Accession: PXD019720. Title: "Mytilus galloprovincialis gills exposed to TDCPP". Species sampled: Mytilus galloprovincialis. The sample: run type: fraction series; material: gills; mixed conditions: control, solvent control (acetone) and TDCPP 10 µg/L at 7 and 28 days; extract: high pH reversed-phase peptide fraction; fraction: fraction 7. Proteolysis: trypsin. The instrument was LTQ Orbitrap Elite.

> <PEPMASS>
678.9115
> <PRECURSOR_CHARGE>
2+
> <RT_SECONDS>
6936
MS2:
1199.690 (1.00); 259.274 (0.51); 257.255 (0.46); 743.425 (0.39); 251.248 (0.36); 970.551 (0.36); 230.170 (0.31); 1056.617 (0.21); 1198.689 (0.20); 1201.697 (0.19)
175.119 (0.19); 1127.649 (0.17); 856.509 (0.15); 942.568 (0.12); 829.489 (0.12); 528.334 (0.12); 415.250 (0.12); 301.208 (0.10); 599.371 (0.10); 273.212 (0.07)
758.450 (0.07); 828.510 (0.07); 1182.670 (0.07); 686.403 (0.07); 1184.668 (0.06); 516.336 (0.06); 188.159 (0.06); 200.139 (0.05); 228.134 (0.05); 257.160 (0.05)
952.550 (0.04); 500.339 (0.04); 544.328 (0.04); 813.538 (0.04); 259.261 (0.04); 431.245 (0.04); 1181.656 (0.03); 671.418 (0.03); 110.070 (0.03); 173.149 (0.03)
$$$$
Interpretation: [TMT6plex]-ANLASGINIVR - 99%
Formula: C56[13C]4H106N17[15N]O17 | Theoretical neutral mass: 1355.8088 Da | Precursor mass error: -0.3 ppm | Precursor neutral mass: 1355.808 Da | Order not fixed by the main ion series: I9-V10
Matched peaks: 175.12 is y1+ | 230.17 is intact tag | 257.16 is y2-NH3+ | 273.21 is a1+ | 301.21 is b1+ | 415.25 is b2+ | 500.34 is a3+ | 528.33 is b3+ | 599.37 is b4+ | 671.42 is y6+ | 686.40 is b5+ | 743.43 is b6+ | 758.45 is y7+ | 828.51 is a7+ | 829.49 is y8+ | 856.51 is b7+ | 942.57 is y9+ | 970.55 is b8+ | 1056.62 is y10+